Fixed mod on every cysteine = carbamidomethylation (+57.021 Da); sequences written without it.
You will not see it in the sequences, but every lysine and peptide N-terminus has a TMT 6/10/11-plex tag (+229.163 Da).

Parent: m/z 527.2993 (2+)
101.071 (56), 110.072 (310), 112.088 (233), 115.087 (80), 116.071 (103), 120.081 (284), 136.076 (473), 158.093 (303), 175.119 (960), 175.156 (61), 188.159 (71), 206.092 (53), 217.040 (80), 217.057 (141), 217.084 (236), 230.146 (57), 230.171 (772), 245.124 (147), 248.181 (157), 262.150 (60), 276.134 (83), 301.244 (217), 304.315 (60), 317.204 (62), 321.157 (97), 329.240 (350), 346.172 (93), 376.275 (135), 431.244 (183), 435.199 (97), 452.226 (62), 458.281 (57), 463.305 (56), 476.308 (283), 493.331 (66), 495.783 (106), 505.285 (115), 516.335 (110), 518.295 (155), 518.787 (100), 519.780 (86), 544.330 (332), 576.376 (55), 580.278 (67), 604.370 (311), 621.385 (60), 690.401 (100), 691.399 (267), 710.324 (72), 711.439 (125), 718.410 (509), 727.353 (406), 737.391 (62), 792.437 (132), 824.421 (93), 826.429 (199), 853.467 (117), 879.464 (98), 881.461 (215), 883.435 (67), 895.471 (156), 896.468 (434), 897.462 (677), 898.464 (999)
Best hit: SNIFTSR (more likely than not); alternatively SNLFTSR (less likely)
Observed mass: 1052.584 Da
Peak assignments, assuming the first: 175.119 [y1 +R], 262.150 [y2 +S], 737.391 [y6], 317.204 [b1 +S], 431.244 [b2 +N], 544.330 [b3 +I], 691.399 [b4 +F], 792.437 [b5 +T], 879.464 [b6 +S], 158.093 [y1-NH3], 245.124 [y2-NH3], 346.172 [y3-NH3], 516.335 [a3], 518.295 [parent-H2O++], 518.787 [parent-NH3++], 112.088 [immonium R-NH3], 120.081 [immonium F], 230.171 [cleaved tag]

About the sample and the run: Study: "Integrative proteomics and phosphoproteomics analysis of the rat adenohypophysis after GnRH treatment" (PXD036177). Derived from Rattus norvegicus. The sample: material: adenohypophysis; multiplexed conditions: negative control and GnRH (gonadorelin) treated. The peptides result from digestion with trypsin. Mass spectrometer Q Exactive HF, fragmentation HCD.